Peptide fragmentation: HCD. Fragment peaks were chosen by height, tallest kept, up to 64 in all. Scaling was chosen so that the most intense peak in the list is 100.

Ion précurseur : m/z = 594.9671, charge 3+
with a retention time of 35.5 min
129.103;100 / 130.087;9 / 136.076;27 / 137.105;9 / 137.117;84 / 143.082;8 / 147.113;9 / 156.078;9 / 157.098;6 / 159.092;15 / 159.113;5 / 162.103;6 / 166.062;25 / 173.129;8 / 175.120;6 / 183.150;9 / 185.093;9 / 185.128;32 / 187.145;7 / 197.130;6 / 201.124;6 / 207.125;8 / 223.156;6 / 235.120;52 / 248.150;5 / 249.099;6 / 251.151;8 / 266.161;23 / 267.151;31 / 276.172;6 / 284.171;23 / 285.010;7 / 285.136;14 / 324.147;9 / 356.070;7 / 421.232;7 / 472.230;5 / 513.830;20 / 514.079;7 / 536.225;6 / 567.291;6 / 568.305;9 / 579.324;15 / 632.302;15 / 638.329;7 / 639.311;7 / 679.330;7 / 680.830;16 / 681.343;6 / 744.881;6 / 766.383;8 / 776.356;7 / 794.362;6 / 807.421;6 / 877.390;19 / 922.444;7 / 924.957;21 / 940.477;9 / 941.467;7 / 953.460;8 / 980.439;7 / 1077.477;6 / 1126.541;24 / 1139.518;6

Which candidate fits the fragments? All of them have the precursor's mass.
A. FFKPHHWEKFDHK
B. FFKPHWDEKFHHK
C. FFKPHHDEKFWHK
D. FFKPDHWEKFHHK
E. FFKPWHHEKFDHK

The answer is B.

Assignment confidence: 99%
Identified fragments: y1 +K = 147.113 | y2 +H = 284.171 | y3 +H = 421.232 | y4 +F = 568.305 | y7 +DEK = 940.477 | y8 +W = 1126.541 | y9 2+ +H = 632.302 | y10 2+ +P = 680.830 | y11 2+ +K = 744.881 | y1-H2O = 129.103 | y1-NH3 = 130.087 | y2-H2O = 266.161 | y6-H2O = 807.421 | y7-H2O = 922.444 | a2 = 267.151 | PHWD internal = 536.225 | immonium W = 159.092